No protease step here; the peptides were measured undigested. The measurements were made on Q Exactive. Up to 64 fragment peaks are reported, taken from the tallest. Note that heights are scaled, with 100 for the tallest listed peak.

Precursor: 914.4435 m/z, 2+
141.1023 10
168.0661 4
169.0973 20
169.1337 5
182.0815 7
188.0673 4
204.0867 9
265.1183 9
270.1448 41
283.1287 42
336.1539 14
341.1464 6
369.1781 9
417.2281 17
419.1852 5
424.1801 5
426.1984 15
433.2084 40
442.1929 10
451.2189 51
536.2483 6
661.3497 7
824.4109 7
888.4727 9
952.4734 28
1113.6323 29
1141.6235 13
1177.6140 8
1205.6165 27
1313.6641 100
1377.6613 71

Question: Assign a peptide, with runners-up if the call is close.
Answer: IM[Oxidation]RPFYQGPVGDPATY (prob. 0.99)

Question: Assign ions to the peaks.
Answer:
- y1, 182.08
- y2, 283.13
- y4, 451.22
- b3, 417.23
- b5, 661.35
- b6, 824.41
- b7, 952.47
- b10, 1205.62
- b12, 1377.66
- y2-H2O, 265.12
- y3-H2O, 336.15
- y4-H2O, 433.21
- b7-CH4SO, 888.47
- b10-CH4SO, 1141.62
- b12-CH4SO, 1313.66
- a10, 1177.61
- internal PA-CO, 141.10
- internal PA, 169.10
- internal PAT, 270.14
- internal GDPA, 341.15
- internal PVGD, 369.18
- internal PFYQ, 536.25

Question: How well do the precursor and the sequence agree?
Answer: The calculated value is m/z 914.4404, and the resulting error is +3.4 ppm.